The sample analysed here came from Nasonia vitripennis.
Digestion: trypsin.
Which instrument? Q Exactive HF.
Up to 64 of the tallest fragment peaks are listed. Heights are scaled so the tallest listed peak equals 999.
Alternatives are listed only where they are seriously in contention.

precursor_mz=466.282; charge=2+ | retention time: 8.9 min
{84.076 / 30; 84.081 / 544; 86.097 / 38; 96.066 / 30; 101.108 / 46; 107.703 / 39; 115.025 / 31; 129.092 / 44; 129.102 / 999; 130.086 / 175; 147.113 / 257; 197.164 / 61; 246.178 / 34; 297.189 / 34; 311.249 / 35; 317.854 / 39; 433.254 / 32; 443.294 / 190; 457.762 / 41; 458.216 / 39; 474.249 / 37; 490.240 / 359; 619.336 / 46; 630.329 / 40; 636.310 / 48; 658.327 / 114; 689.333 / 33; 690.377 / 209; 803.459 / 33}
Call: KIASTAGGVK [99%]
Molecular formula: C40H74N12O13 | Share of listed intensity explained: 66% | Bond coverage: 5 of 9 | Organism: Nasonia vitripennis | Measured neutral mass: 930.549 Da | Order taken from the database: S4-G8
Explained peaks: y1 (147.113), y2 (246.178), y7 (619.336), y8 (690.377), y9 (803.459), y1-H2O (129.102), y1-NH3 (130.086), a1 (101.108), p-NH3(2+) (457.762), immonium K-NH3 (84.081), immonium L/I (86.097)